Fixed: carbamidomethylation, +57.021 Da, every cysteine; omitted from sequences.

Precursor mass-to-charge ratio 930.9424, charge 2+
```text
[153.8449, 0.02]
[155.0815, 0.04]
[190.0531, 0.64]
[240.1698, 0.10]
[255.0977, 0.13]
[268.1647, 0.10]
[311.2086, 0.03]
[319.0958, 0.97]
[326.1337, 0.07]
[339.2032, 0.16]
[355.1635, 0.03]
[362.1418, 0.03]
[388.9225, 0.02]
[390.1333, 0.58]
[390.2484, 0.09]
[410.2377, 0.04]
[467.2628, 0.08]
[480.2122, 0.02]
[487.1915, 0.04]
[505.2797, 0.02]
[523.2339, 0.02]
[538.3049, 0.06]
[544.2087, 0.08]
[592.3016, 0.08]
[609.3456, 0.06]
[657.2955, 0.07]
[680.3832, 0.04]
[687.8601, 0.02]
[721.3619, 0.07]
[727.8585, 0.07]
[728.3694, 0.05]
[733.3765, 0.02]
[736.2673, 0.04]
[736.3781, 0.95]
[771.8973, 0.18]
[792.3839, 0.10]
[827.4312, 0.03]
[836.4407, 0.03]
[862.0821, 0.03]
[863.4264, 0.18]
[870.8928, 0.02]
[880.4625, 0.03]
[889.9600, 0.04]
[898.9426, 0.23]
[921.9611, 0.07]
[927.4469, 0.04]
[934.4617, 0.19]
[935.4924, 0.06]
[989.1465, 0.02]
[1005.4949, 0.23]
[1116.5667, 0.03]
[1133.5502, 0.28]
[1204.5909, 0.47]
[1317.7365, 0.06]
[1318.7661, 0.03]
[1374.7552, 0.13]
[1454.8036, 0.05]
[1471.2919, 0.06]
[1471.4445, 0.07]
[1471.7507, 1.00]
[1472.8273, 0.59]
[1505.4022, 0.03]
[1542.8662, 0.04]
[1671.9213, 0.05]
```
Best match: [Acetyl]-M[Oxidation]EAPGLAQAAAAESDSRK
Confidence in the match: 0.99
Mods: acetylation on the N-terminus and oxidation on M1
Formula: C75H125N23O30S
Monoisotopic mass: 1859.8683 Da
Explained intensity: 77%
Bonds covered: 14 of 17
Source protein: cAMP-dependent protein kinase catalytic subunit PRKX (PRKX, P51817)
Residues: 1-18
Species: Homo sapiens
Annotation: 390.2484 y3; 505.2797 y4; 592.3016 y5; 792.3839 y7; 863.4264 y8; 934.4617 y9; 1005.4949 y10; 1133.5502 y11; 1204.5909 y12; 687.8601 y14++; 1471.7507 y15; 736.3781 y15++; 771.8973 y16++; 190.0531 b1; 319.0958 b2; 390.1333 b3; 487.1915 b4; 544.2087 b5; 657.2955 b6; 727.8585 y15-NH3++; 255.0977 b2-CH4SO; 326.1337 b3-CH4SO; 480.2122 b5-CH4SO; 362.1418 a3; 898.9426 precursor-CH4SO++; 155.0815 int. PG; 268.1647 int. PGL; 339.2032 int. APGL; 355.1635 int. EAPG; 467.2628 int. PGLAQ

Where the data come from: The sample is from Homo sapiens. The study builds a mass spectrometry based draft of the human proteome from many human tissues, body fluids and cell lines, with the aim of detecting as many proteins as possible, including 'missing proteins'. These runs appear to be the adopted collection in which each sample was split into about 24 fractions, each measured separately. The protein sample was treated with trypsin for digestion. Fragmentation: HCD.